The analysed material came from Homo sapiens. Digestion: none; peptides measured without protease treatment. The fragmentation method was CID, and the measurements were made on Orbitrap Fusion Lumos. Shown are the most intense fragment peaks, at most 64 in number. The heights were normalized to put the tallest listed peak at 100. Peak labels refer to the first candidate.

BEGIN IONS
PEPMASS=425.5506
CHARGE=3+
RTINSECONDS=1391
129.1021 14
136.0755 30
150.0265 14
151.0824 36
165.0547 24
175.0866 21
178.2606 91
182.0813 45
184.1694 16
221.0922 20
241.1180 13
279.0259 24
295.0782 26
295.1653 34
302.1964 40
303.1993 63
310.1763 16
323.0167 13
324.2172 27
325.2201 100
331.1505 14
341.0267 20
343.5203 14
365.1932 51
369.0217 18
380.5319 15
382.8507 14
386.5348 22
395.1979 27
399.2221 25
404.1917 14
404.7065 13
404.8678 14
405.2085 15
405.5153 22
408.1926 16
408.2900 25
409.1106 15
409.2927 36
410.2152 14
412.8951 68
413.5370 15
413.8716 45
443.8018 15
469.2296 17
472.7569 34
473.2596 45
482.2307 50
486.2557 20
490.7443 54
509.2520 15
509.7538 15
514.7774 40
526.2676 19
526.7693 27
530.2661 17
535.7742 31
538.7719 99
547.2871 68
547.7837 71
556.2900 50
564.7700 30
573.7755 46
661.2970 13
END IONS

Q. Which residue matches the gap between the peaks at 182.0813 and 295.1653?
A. It works out to 113.0840, which fits leucine or isoleucine (L/I) (residue mass 113.0841).

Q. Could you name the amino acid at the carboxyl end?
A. Tyrosine, symbol Y.

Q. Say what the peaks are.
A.
182.08 → y1+ +Y
295.17 → y2+ +L
661.30 → y5+ +NDH
331.15 → y5++
395.20 → y6++ +K
509.25 → y8++ +ID
573.78 → y9++ +E
382.85 → y9+++
486.26 → b4+
490.74 → b8++
547.29 → b9++ +L
564.77 → y9-H2O++
241.12 → b2-NH3+
469.23 → b4-NH3+
482.23 → b8-NH3++
538.77 → b9-NH3++
136.08 → immonium Y
509.75 → y8++ 13C
547.78 → b9++ 13C

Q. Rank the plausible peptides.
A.
* KEIDKNDHLY - 0.99